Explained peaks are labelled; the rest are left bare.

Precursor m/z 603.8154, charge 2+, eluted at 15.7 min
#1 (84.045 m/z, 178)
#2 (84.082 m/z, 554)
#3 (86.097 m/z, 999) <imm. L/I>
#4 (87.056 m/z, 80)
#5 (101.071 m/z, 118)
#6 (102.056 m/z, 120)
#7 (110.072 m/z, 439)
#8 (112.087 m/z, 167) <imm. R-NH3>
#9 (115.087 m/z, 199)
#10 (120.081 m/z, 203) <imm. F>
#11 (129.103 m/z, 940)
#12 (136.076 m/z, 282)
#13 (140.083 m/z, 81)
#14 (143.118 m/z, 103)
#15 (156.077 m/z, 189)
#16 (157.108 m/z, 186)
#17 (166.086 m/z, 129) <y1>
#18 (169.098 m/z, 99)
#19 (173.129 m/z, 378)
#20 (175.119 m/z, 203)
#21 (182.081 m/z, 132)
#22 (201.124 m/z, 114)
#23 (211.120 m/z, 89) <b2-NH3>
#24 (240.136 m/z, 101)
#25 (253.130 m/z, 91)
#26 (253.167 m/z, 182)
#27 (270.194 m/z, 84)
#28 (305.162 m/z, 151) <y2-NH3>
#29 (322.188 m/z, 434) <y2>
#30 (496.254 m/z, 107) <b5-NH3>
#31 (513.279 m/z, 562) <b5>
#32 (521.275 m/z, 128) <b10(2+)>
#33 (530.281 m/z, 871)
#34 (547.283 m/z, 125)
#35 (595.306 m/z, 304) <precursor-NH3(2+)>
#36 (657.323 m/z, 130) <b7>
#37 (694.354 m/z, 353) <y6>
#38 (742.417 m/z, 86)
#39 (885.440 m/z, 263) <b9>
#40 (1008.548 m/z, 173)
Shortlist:
#1 RAVADGSLDRF (confidence 0.90)
Modified residues: none | Theoretical neutral mass: 1205.6153 Da | Share of listed intensity explained: 40% | Backbone bonds with an ion: 4 of 10 | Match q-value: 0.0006 | Protein match: Putative TonB-dependent receptor (NITMOv2_0566, A0A0K2G8T2) | Protein positions: 257-267 | Protein's organism: Nitrospira moscoviensis | Observed mass: 1205.616 Da | Order taken from the database: R1-D5, G6-S7, L8-D9

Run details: Species: Nitrospira moscoviensis. The digest was prepared with chymotrypsin. What were the spectra measured on? Q Exactive.